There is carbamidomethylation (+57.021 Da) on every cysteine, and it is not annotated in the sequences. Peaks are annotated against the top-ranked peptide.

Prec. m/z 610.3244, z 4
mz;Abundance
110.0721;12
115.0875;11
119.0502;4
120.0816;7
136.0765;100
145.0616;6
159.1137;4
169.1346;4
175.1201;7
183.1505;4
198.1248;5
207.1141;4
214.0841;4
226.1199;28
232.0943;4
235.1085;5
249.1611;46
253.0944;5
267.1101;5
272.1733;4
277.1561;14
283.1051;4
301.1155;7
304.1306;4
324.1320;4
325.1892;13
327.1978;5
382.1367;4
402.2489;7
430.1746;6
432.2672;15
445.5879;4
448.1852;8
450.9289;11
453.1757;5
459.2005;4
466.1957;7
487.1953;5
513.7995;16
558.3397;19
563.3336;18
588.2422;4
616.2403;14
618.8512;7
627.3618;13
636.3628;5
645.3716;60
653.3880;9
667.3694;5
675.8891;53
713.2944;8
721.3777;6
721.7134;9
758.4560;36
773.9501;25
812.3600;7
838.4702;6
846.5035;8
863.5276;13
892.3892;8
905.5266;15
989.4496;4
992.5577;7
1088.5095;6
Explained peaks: 175.1201: y1 +R, 272.1733: y2 +P, 653.3880: y5 +PQR, 327.1978: y5^2, 863.5276: y7 +PL, 432.2672: y7^2, 513.7995: y8^2 +Y, 563.3336: y9^2 +V, 627.3618: y10^2 +Q, 675.8891: y11^2 +P, 450.9289: y11^3, 773.9501: y13^2 +PV, 838.4702: y14^2 +E, 721.3777: y18^3, 277.1561: b2 +YL, 892.3892: b7, 989.4496: b8 +P, 1088.5095: b9 +V, 636.3628: y5-NH3, 846.5035: y7-NH3, 618.8512: y10-NH3^2, 249.1611: a2, 198.1248: int(PQ-CO), 207.1141: int(YA-CO), 226.1199: int(PQ), 235.1085: int(YA), 253.0944: int(DH), 267.1101: int(HE), 324.1320: int(ADH), 325.1892: int(VPQ), 382.1367: int(DHE), 453.1757: int(ADHE), 487.1953: int(YADH), 110.0721: imm H, 136.0765: imm Y, 721.7134: y18^3+i
Suggested sequence: YLYADHEPVPQVYPLPQRPR - 0.99
Modifications: none
Formula: C114H168N30O30
Calculated mass: 2437.2543 Da
Intensity explained: 65%
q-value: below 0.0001
Protein's organism: Candida albicans
Residues the ladder does not order: Y1-L2, Y3-H6, P14-L15, P16-R18

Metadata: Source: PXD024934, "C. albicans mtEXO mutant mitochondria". Origin (species): Candida albicans. Sample conditions: material: isolated mitochondria; extract: FASP trypsin digest. Cleaved with trypsin. How were the spectra acquired? On LTQ Orbitrap Elite, using HCD.